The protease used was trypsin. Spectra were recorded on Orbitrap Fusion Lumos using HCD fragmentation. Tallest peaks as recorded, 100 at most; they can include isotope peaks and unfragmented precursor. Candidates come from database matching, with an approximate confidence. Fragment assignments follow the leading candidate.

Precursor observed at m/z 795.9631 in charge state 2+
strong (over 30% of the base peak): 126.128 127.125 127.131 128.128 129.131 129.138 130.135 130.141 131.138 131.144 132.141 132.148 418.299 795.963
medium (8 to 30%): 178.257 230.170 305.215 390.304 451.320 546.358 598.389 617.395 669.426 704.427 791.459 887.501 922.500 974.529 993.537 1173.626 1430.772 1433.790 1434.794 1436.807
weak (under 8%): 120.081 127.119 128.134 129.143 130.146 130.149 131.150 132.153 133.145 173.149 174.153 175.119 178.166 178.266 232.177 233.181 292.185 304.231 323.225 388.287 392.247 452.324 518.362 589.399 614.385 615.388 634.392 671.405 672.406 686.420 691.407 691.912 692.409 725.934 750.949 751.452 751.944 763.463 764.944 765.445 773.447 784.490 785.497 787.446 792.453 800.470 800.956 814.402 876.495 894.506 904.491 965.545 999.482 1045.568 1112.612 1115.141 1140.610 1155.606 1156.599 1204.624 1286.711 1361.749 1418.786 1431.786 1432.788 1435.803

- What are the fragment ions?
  [(130.135, "reporter"), (129.131, "reporter"), (132.141, "reporter"), (129.138, "reporter"), (130.141, "reporter"), (131.144, "reporter"), (132.148, "reporter"), (127.131, "reporter"), (131.138, "reporter"), (128.128, "reporter"), (127.125, "reporter"), (126.128, "reporter"), (418.299, "b1"), (795.963, "prec^2+"), (305.215, "whole tag"), (451.320, "y1"), (546.358, "b2"), (390.304, "a1"), (598.389, "y2"), (993.537, "b7"), (669.426, "y3"), (791.459, "b5"), (617.395, "b3"), (922.500, "b6"), (974.529, "y6"), (1173.626, "y8"), (887.501, "y5"), (704.427, "b4"), (128.134, "reporter"), (1140.610, "b8"), (800.470, "y4"), (773.447, "b5-18"), (1045.568, "y7"), (904.491, "b6-18"), (1156.599, "y8-17"), (518.362, "a2"), (452.324, "y1 isotope"), (589.399, "a3"), (763.463, "a5"), (133.145, "reporter"), (120.081, "immonium F"), (129.143, "reporter"), (1112.612, "a8"), (131.150, "reporter"), (130.146, "reporter"), (1155.606, "y8-18"), (894.506, "a6"), (132.153, "reporter"), (965.545, "a7"), (787.446, "prec-17^2+"), (686.420, "b4-18"), (127.119, "reporter")]

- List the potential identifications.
  [+304.2071]-IQASSMAFK[+304.2071]
Confidence: confident, 99%
Alternative assignments: -